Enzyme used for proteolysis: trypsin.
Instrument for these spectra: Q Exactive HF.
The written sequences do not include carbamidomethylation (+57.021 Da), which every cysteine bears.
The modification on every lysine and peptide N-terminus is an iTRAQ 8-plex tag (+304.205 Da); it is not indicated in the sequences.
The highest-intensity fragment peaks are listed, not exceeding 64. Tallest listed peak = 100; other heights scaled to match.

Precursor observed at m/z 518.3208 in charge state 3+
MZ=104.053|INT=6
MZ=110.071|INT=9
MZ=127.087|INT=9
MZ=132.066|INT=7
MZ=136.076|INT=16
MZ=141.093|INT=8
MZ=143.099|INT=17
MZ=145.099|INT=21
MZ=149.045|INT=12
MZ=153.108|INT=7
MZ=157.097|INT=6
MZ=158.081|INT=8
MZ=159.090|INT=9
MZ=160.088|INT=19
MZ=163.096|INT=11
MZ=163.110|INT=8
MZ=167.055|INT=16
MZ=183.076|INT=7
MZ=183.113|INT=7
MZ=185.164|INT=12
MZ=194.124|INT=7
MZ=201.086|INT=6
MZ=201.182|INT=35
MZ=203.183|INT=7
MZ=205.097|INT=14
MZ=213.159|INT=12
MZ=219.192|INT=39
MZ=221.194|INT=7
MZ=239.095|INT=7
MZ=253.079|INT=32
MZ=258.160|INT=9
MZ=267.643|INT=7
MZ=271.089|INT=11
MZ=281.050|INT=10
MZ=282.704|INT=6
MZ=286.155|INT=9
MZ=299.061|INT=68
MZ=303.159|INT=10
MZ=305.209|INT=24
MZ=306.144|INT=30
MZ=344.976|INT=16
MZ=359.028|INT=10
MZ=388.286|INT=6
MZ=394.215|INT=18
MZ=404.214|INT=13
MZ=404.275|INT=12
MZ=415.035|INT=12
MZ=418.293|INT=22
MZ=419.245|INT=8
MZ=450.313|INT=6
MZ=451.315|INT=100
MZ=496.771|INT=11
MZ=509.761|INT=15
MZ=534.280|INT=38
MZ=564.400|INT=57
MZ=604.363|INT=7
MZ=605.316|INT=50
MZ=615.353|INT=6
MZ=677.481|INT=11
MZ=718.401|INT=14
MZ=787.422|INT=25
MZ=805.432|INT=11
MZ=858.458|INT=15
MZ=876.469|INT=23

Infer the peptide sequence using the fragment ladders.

With a charge of 3+, the precursor at m/z 518.3208 amounts to 1551.941 Da as a neutral molecule.

y ions in order from the C-terminus, measured from water plus a proton (19.018):
y1 451.315: +432.297 = K(+304.21)
y2 564.400: +113.085 = L/I
y3 677.481: +113.081 = L/I
Delta mass, final y ion to intact peptide (MH+): 875.47 = unidentified residues

b ladder (N-terminus first), start = proton (1.007):
b2 534.280: +533.273 = a gap (could be D + N, after taking off the terminal +304.21, in either order)
b3 605.316: +71.036 = A
b4 718.401: +113.085 = L/I
b5 805.432: +87.031 = S
b6 876.469: +71.037 = A
Final b -> MH+ less water: 658.47 = unidentified residues

Reading, N- to C-terminus: <533.273>ALSALLK (unresolved stretches are given as masses). I and L are not distinguished.

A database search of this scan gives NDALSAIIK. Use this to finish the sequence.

533.273: [+304.2054]-ND, 533.275 by calculation
The whole peptide comes to 1551.945 Da, against 1551.941 measured.

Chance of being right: 99%
Ions assigned:
| m/z | ion |
|---|---|
| 282.704 | y2++ |
| 305.209 | whole tag |
| 451.315 | y1 |
| 534.280 | b2 |
| 564.400 | y2 |
| 605.316 | b3 |
| 677.481 | y3 |
| 718.401 | b4 |
| 787.422 | b5-H2O |
| 805.432 | b5 |
| 858.458 | b6-H2O |
| 876.469 | b6 |